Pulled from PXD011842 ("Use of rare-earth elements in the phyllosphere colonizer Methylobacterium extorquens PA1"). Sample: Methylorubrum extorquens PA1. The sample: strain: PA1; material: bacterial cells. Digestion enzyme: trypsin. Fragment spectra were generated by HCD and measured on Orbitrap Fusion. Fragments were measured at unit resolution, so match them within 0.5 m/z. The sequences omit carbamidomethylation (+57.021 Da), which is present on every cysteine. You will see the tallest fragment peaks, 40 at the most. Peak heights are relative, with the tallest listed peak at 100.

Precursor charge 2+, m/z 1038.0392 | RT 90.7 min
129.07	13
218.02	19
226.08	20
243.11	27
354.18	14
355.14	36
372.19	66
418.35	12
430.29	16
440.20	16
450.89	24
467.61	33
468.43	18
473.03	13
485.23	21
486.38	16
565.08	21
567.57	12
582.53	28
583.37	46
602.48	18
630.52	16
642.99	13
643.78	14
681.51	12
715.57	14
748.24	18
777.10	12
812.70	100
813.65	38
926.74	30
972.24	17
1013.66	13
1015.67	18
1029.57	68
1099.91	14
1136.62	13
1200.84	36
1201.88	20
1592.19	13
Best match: QNEIDFQTSTVPLGDLVAK
Est. probability: 99%
Modifications: none | Chemical formula: C91H147N23O32 | Monoisotopic mass: 2074.0582 Da | Precursor mass error: +2.7 ppm | Share of listed intensity explained: 55% | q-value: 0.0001 | Source protein: Beta-lactamase (Mchl_4865, B7KSG2) | Position in protein: 156-174 | Organism: Methylorubrum extorquens | Order not fixed by the main ion series: Q1-N2, D5-Q7, S9-V11, G14-D15, L16-V17, A18-K19
Fragment matches:
| m/z | ion |
|---|---|
| 218.02 | y2 |
| 430.29 | y4 |
| 602.48 | y6 |
| 715.57 | y7 |
| 812.70 | y8 |
| 1099.91 | y11 |
| 1200.84 | y12 |
| 243.11 | b2 |
| 372.19 | b3 |
| 485.23 | b4 |
| 129.07 | y1-H2O |
| 226.08 | b2-NH3 |
| 354.18 | b3-H2O |
| 355.14 | b3-NH3 |
| 583.37 | b5-NH3 |
| 1136.62 | a10 |
| 813.65 | y8 13C |
| 1201.88 | y12 13C |